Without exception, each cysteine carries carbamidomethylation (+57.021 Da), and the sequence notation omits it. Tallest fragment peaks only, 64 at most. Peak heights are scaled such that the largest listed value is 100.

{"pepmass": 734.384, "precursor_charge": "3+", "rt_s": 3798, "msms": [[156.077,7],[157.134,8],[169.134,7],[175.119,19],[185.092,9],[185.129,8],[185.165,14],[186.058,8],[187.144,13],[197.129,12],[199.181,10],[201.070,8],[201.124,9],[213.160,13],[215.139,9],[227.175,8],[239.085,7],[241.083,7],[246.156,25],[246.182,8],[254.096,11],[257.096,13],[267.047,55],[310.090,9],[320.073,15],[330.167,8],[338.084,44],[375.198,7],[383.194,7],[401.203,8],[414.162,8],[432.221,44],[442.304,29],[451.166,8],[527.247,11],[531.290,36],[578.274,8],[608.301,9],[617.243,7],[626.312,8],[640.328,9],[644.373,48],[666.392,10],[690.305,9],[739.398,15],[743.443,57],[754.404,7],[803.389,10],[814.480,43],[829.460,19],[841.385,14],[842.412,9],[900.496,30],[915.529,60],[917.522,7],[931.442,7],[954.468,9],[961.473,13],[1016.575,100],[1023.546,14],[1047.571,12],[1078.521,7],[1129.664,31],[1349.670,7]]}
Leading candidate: VPDNSIIIGNMFAYSHPVVK, 99%
Calculated mass: 2200.1351 Da | Backbone bonds with an ion: 11 of 19 | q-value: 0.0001 | Measured neutral mass: 2200.130 Da | Residues the ladder does not order: V1-P2, D3-I6, G9-N10, S15-H16, P17-V18, V19-K20
Fragment ions: [(900.496, "y8+"), (442.304, "y4+"), (829.460, "y7+"), (739.398, "b7+"), (1023.546, "b10+"), (197.129, "b2+"), (1047.571, "y9+"), (666.392, "y6+"), (608.301, "b6-H2O+"), (246.182, "y2+"), (626.312, "b6+"), (169.134, "a2+"), (1349.670, "y12+")]

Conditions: Protease used: trypsin. Dissociation method: HCD.